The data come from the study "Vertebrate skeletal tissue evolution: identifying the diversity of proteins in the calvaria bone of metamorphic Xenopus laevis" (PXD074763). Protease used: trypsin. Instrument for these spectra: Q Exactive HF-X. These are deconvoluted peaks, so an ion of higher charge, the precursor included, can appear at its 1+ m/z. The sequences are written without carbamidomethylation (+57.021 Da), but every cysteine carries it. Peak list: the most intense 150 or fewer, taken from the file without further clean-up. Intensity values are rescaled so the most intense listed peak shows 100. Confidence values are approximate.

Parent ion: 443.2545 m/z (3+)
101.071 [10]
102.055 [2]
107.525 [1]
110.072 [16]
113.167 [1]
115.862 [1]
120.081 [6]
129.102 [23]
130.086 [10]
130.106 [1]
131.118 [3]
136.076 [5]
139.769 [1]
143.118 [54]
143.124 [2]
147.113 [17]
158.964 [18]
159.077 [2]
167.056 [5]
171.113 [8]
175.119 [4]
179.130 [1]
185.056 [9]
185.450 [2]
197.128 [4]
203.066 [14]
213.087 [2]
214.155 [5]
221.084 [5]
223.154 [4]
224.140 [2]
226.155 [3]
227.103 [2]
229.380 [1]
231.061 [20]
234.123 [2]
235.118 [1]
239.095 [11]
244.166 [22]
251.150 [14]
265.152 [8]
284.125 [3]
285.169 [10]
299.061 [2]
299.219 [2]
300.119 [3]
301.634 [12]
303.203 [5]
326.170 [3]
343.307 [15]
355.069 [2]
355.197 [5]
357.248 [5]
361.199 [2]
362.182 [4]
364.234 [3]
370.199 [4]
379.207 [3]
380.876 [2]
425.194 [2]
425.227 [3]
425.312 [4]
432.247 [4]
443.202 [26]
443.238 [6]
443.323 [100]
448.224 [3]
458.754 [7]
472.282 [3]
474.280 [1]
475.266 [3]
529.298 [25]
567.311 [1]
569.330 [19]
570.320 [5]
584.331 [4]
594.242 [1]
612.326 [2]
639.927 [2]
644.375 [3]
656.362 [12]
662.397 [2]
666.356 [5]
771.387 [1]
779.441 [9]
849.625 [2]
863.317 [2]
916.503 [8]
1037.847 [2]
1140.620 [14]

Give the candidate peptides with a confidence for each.
GLQLHLHPEGVK
Assignment confidence: 0.99

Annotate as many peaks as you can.
y(1) (147.11); y(3) (303.20); y(4) (432.25); y(5) (529.30); y(5)++ (265.15); y(6) (666.36); y(7) (779.44); y(8) (916.50); y(8)++ (458.75); b(2) (171.11); b(6) (662.40); y(1)-H2O (129.10); y(1)-NH3 (130.09); y(10)-NH3 (1140.62); y(10)-H2O++ (570.32); a(2) (143.12); PEG internal (284.13); LHL internal (364.23); QLH internal (379.21); imm(Q) (101.07); imm(E) (102.06); imm(H) (110.07); y(1)-H2O isotope (130.11)

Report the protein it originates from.
Fibrillar collagen NC1 domain-containing protein (XELAEV_18042426mg, A0A974H606), residues 46 to 57; the same sequence is also encoded elsewhere (other genes: 1).